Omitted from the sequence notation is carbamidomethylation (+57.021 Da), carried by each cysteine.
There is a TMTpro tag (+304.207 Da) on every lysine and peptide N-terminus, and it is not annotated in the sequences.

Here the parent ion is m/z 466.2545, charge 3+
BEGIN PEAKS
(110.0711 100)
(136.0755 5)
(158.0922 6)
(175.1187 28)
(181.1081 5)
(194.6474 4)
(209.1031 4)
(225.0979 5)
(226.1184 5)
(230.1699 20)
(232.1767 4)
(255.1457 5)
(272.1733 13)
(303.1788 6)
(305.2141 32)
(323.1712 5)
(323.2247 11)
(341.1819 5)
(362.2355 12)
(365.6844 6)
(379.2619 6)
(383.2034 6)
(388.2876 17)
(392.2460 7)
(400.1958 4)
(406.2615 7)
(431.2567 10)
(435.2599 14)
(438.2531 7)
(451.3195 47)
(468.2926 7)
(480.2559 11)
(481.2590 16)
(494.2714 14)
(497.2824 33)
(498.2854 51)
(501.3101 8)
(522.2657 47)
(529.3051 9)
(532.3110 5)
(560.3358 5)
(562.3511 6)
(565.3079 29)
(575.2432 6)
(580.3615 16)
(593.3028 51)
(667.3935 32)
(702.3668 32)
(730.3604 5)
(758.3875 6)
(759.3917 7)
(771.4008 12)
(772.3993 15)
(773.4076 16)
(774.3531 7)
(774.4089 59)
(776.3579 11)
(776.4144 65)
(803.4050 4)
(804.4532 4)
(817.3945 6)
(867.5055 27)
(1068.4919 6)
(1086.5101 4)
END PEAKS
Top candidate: GCAHSEK - 0.99
Modifications: only the fixed ones
Formula: C46[13C]14H99N13[15N]4O18S
Theoretical neutral mass: 1395.7426 Da
Backbone bonds with an ion: 6 of 6
Taxon: Mus musculus
Observed mass: 1395.742 Da
Fragment assignments:
BEGIN PEAKS
(110.0711 100) Imm-H
(136.0755 5) unassigned
(158.0922 6) unassigned
(175.1187 28) unassigned
(181.1081 5) unassigned
(194.6474 4) unassigned
(209.1031 4) unassigned
(225.0979 5) unassigned
(226.1184 5) unassigned
(230.1699 20) unassigned
(232.1767 4) unassigned
(255.1457 5) unassigned
(272.1733 13) unassigned
(303.1788 6) unassigned
(305.2141 32) tag ion
(323.1712 5) unassigned
(323.2247 11) unassigned
(341.1819 5) unassigned
(362.2355 12) b1
(365.6844 6) b4^2+
(379.2619 6) unassigned
(383.2034 6) unassigned
(388.2876 17) unassigned
(392.2460 7) unassigned
(400.1958 4) b5-H2O^2+
(406.2615 7) unassigned
(431.2567 10) unassigned
(435.2599 14) unassigned
(438.2531 7) y5^2+
(451.3195 47) y1
(468.2926 7) unassigned
(480.2559 11) unassigned
(481.2590 16) unassigned
(494.2714 14) a2
(497.2824 33) unassigned
(498.2854 51) unassigned
(501.3101 8) unassigned
(522.2657 47) b2
(529.3051 9) unassigned
(532.3110 5) unassigned
(560.3358 5) unassigned
(562.3511 6) y2-H2O
(565.3079 29) a3
(575.2432 6) unassigned
(580.3615 16) y2
(593.3028 51) b3
(667.3935 32) y3
(702.3668 32) a4
(730.3604 5) b4
(758.3875 6) unassigned
(759.3917 7) unassigned
(771.4008 12) unassigned
(772.3993 15) unassigned
(773.4076 16) unassigned
(774.3531 7) unassigned
(774.4089 59) unassigned
(776.3579 11) unassigned
(776.4144 65) unassigned
(803.4050 4) unassigned
(804.4532 4) y4
(817.3945 6) b5
(867.5055 27) unassigned
(1068.4919 6) unassigned
(1086.5101 4) unassigned
END PEAKS

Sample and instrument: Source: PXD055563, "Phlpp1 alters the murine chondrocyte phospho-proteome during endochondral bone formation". The biological source of the sample is Mus musculus. The sample: material: chondrocytes; extract: total protein (unenriched); fraction: 01. Protease used: trypsin. The measurements were made on Orbitrap Fusion Lumos.